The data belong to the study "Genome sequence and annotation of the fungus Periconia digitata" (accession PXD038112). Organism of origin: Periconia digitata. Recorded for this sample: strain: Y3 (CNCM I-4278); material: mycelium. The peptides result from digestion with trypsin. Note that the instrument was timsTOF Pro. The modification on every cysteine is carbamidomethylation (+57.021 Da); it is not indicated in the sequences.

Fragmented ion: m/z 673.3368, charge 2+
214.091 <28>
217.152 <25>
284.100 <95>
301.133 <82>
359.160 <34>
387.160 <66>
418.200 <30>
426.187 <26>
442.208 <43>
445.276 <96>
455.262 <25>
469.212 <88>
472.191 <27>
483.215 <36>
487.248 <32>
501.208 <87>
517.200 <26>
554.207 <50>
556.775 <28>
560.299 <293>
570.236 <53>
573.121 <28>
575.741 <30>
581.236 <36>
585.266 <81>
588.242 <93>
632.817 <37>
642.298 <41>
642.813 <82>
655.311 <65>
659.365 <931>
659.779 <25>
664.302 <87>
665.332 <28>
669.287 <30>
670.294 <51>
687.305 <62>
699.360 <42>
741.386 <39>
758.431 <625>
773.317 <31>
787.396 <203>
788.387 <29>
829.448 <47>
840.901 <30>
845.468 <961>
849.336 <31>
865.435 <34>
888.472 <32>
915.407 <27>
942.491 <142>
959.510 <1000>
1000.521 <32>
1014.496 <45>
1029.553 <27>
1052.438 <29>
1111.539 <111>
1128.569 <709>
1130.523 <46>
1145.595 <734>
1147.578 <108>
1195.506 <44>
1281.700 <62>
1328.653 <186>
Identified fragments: y9 959.510; y8 845.468; y6 659.365; y10 1145.595; y10-NH3 1128.569; y7 758.431; y5 560.299; y9-NH3 942.491; y4 445.276; b5 588.242; b4 501.208; b3 387.160; b6 687.305; b5-H2O 570.236; b6-NH3 670.294; b6-H2O 669.287; EWNS internal 517.200
Leading candidate: AEWNSVVDANLK, almost certain, 99%
Mods: none
Chemical formula: C59H92N16O20
Calculated mass: 1344.6674 Da
Intensity explained: 71%
Cleavages seen: 7 of 11
Organism: Periconia digitata